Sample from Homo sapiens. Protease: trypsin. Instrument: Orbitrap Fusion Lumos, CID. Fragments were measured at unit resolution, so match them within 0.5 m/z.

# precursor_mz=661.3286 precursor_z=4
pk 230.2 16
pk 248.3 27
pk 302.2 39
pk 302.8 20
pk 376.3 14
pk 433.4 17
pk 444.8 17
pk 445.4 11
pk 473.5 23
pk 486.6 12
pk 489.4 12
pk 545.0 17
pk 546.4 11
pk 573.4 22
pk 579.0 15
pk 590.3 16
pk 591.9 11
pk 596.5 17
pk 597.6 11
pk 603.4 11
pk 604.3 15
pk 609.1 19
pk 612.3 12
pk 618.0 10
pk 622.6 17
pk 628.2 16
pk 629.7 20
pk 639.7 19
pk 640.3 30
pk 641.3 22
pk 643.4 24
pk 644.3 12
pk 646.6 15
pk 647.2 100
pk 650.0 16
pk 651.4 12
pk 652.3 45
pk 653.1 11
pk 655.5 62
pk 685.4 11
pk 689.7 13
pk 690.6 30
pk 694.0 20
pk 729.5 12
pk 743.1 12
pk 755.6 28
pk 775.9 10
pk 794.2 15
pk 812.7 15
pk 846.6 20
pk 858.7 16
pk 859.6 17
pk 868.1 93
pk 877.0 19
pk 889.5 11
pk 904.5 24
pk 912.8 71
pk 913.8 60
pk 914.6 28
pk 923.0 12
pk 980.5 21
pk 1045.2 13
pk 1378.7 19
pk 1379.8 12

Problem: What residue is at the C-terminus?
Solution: That is arginine (R).

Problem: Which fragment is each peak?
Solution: y15 3+ at 690.6, b3 +[TMT6plex]-DLD at 573.4, b8 2+ at 694.0, b9 2+ +A at 729.5, b10 2+ +E at 794.2, b11 2+ +E at 858.7, b12 2+ +E at 923.0, b13 2+ +D at 980.5, b14 2+ +E at 1045.2

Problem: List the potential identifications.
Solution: [TMT6plex]-DLDAQEK[TMT6plex]QAEEEDEHLER, probability 98%

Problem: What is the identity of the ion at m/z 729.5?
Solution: You are looking at b9 2+ at m/z 729.5, which corresponds to the first 9 residues (DLDAQEKQA), charge 2+.